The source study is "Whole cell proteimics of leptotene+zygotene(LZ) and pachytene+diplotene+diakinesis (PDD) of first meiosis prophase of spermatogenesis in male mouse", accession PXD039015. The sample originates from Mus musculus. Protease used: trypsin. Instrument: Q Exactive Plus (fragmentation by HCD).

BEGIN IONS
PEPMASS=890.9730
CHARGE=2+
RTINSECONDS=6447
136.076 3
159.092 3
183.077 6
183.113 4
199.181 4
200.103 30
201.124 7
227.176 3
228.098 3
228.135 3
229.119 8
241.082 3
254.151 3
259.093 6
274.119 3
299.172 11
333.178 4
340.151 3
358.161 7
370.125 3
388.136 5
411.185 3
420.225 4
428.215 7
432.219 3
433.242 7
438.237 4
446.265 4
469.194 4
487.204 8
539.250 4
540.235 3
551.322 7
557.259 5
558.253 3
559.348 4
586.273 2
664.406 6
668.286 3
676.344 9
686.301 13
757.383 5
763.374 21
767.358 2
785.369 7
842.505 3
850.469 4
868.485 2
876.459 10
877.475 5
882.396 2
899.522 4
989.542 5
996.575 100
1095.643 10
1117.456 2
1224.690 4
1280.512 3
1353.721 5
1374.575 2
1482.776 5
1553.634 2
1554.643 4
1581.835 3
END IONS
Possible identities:
1) AQVEEEVPGPSVILGEK, probability 99%
PTMs: none | Error: +3.4 ppm | Observed mass: 1779.931 Da | Order taken from the database: A1-Q2, P10-V12, G15-K17
Peak identities:
* 183.077 = b2-NH3
* 199.181 = int. IL-CO
* 200.103 = b2
* 201.124 = int. VE-CO
* 227.176 = int. IL
* 228.135 = int. QV
* 229.119 = int. VE
* 241.082 = int. EE-H2O
* 254.151 = int. VPG
* 259.093 = int. EE
* 299.172 = b3
* 333.178 = y3
* 340.151 = int. VEE-H2O
* 358.161 = int. VEE
* 370.125 = int. EEE-H2O
* 388.136 = int. EEE
* 411.185 = b4-NH3
* 428.215 = b4
* 438.237 = int. PGPSV
* 446.265 = y4
* 487.204 = int. VEEE
* 539.250 = b5-H2O
* 540.235 = b5-NH3
* 551.322 = int. PGPSVI
* 557.259 = b5
* 559.348 = y5
* 668.286 = b6-H2O
* 686.301 = b6
* 767.358 = b7-H2O
* 785.369 = b7
* 842.505 = y8
* 899.522 = y9
* 996.575 = y10
* 1095.643 = y11
* 1224.690 = y12
* 1353.721 = y13
* 1482.776 = y14
* 1581.835 = y15